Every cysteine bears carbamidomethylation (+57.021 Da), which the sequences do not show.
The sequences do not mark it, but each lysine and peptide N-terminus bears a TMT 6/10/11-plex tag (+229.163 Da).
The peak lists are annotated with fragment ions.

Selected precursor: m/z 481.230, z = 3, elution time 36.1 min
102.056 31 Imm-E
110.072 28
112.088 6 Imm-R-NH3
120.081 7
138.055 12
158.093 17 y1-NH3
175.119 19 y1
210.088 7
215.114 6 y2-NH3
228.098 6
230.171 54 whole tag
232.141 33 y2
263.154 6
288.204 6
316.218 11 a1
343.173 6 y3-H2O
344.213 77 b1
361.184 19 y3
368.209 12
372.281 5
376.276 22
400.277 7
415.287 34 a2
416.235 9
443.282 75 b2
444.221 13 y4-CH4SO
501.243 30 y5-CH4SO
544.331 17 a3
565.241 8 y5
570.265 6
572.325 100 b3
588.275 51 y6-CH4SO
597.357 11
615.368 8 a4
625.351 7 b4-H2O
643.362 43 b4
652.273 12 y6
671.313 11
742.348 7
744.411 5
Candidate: NVEAM[Oxidation]SGM[Oxidation]EGR
Confidence: strong
Modifications: oxidation on M5 and oxidation on M8
Monoisotopic mass: 1440.6540 Da
Intensity explained: 80%
Bonds covered: 9 of 10
Taxon: Mus musculus

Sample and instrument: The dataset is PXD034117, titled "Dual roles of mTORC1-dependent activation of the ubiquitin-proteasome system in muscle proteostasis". Source species: Mus musculus. Experimental condition: material: skeletal muscle. Proteolytic enzyme: trypsin. The data come from Q Exactive HF.